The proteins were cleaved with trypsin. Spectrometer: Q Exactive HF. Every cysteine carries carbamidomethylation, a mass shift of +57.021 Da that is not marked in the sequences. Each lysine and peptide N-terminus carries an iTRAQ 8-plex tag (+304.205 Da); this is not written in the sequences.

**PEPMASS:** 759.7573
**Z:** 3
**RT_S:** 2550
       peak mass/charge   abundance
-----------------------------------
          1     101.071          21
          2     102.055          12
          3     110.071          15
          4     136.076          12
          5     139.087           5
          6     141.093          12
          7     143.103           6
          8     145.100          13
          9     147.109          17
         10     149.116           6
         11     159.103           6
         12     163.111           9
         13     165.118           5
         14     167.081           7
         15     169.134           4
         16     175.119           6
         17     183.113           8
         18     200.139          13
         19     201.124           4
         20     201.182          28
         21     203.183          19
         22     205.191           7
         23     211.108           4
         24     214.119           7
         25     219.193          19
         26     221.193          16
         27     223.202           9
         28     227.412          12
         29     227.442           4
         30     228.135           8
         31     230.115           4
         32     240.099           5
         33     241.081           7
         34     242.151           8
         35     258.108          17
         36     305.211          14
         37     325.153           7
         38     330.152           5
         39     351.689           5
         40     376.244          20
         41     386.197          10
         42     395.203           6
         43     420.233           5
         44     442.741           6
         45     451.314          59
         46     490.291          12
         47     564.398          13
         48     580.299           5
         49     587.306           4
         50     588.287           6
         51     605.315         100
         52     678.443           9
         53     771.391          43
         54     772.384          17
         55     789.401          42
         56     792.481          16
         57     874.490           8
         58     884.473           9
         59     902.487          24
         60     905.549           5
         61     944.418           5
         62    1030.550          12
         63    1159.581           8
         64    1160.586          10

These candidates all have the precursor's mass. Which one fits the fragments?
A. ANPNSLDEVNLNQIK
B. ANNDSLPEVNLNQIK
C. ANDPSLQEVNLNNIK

It is C, ANDPSLQEVNLNNIK. Count of matched b and y ions: 4 for A, 4 for B and 11 for C.

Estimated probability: 0.99
Matched peaks: 605.315 is b(3) | 451.314 is y(1) | 771.391 is b(5)-H2O | 789.401 is b(5) | 902.487 is b(6) | 101.071 is Imm-Q | 376.244 is b(1) | 772.384 is b(5)-NH3 | 258.108 is internal-QE | 792.481 is y(4) | 305.211 is intact tag | 564.398 is y(2) | 200.139 is internal-NL-CO | 102.055 is Imm-E | 1030.550 is b(7) | 490.291 is b(2) | 1160.586 is b(8) iso1 | 678.443 is y(3) | 884.473 is b(6)-H2O | 874.490 is a(6) | 1159.581 is b(8) | 228.135 is internal-NL | 183.113 is internal-SL-H2O | 214.119 is internal-VN | 588.287 is b(3)-NH3 | 587.306 is b(3)-H2O | 201.124 is internal-SL